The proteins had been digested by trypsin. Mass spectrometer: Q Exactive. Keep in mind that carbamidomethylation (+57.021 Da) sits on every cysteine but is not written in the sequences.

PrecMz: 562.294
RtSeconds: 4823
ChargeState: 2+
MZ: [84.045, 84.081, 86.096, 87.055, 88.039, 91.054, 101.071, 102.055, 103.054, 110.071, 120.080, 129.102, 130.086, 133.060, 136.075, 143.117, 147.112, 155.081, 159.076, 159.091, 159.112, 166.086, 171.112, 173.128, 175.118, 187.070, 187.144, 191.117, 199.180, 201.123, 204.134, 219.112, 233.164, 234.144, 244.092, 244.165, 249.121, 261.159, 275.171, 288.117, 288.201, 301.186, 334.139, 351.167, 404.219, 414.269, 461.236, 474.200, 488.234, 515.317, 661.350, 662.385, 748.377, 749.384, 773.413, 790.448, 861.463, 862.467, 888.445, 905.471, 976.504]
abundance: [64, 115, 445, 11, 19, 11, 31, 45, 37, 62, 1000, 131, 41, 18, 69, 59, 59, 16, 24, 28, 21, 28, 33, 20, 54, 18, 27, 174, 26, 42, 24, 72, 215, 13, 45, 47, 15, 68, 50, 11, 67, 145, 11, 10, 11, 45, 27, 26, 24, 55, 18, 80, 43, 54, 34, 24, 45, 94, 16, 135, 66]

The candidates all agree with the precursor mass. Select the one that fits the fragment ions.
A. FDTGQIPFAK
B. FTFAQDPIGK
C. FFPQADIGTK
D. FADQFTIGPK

Chosen: D (FADQFTIGPK).

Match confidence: 99%
Annotated peaks:
84.045 immonium Q-NH3
84.081 immonium K-NH3
86.096 immonium L/I
88.039 immonium D
101.071 immonium Q
120.080 immonium F
129.102 y1-H2O
130.086 y1-NH3
143.117 internal IG-CO
147.112 y1
155.081 internal GP
159.076 internal AD-CO
171.112 internal IG
187.070 internal AD
191.117 a2
219.112 b2
244.092 internal DQ
244.165 y2
249.121 internal FT
301.186 y3
334.139 b3
414.269 y4
515.317 y5
662.385 y6
773.413 y7-NH3
790.448 y7
888.445 y8-NH3
905.471 y8
976.504 y9
Further peaks fit a co-eluting peptide: FILSVTGEAGK [z=2] - y2 204.134, b2 261.159, y3 275.171, y5 461.236, y7 661.350, y8 748.377, y9 861.463